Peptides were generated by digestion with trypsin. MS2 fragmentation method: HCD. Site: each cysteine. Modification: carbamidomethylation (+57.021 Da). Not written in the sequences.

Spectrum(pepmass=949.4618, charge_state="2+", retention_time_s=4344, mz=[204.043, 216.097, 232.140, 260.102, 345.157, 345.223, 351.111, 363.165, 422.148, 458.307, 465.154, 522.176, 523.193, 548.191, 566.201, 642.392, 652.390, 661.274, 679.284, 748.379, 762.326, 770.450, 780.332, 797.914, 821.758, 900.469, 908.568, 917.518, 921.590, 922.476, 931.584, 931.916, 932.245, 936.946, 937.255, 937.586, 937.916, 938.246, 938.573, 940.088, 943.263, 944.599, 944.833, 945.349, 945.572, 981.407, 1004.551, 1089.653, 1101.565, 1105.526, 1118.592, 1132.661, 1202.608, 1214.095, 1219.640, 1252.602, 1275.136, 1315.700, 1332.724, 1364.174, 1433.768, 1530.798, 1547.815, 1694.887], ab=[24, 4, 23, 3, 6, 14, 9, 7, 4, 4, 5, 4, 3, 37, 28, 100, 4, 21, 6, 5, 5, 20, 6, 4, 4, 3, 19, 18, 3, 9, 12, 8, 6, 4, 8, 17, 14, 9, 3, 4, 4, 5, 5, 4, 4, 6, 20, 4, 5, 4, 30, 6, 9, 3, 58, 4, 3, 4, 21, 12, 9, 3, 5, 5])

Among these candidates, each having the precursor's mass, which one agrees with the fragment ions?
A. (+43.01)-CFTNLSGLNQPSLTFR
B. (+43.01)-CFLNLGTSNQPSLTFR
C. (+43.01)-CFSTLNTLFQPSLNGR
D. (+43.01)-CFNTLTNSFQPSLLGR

D, i.e. (+43.01)-CFNTLTNSFQPSLLGR.

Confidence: 99%
Fragment ions:
204.043 b1+
216.097 int NT
232.140 y2+
345.157 int FNT-H2O
345.223 y3+
351.111 b2+
363.165 int FNT
458.307 y4+
465.154 b3+
548.191 b4-H2O+
566.201 b4+
642.392 y6+
661.274 b5-H2O+
679.284 b5+
762.326 b6-H2O+
770.450 y7+
780.332 b6+
917.518 y8+
981.407 b8+
1004.551 y9+
1101.565 y10-NH3+
1118.592 y10+
1202.608 y11-NH3+
1219.640 y11+
1315.700 y12-NH3+
1332.724 y12+
1433.768 y13+
1530.798 y14-NH3+
1547.815 y14+
1694.887 y15+